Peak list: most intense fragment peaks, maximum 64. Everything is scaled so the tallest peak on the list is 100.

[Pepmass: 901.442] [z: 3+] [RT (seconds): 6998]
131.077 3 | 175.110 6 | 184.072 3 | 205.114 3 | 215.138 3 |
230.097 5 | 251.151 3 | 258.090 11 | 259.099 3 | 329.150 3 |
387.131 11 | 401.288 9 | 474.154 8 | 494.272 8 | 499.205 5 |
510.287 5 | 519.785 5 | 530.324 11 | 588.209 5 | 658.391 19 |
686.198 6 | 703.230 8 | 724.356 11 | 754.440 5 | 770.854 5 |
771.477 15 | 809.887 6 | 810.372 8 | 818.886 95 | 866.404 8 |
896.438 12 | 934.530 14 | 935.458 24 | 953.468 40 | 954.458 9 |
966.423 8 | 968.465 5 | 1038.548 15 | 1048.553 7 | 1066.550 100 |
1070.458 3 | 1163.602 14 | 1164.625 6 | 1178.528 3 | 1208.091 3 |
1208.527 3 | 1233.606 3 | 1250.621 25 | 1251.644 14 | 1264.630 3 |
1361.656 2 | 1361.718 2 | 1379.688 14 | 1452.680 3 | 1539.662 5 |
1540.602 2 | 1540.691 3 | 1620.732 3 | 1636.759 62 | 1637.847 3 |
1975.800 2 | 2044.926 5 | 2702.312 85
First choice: VGSHITEATGIPC[+57.0215]ESNDYIQELLR
Probability correct: 99%
PTMs: carbamidomethylation on C13
Matched intensity: 85%
Precursor neutral mass: 2701.304 Da
Order not shown by the fragments: V1-I5, T6-E7, S15-D17, L22-R24
Peak annotations:
215.138 → internal IT
230.097 → internal PC[+57.0215]-CO
251.151 → internal HI
258.090 → internal PC[+57.0215]
387.131 → internal PC[+57.0215]E
401.288 → y3+
494.272 → b5+
530.324 → y4+
588.209 → internal PC[+57.0215]ESN
658.391 → y5+
703.230 → internal PC[+57.0215]ESND
724.356 → b7+
754.440 → y6-NH3+
771.477 → y6+
809.887 → y13-H2O++
810.372 → y13-NH3++
818.886 → y13++
896.438 → b9+
934.530 → y7+
935.458 → b10-H2O+
953.468 → b10+
954.458 → y16++
966.423 → b18++
1038.548 → a11+
1048.553 → b11-H2O+
1066.550 → b11+
1163.602 → b12+
1233.606 → y10-NH3+
1250.621 → y10+
1264.630 → y22-H2O++
1361.656 → y11-H2O+
1379.688 → y11+
1452.680 → b14+
1636.759 → y13+
2044.926 → b19+
2702.312 → prec+

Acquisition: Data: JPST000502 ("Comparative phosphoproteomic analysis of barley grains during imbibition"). Conditions of this sample: organism: Hordeum vulgare; strain: Golden Promise; material: embryo; extract: phosphopeptide enrichment (HAMMOC, titania). Digest: trypsin. The instrument was TripleTOF 5600.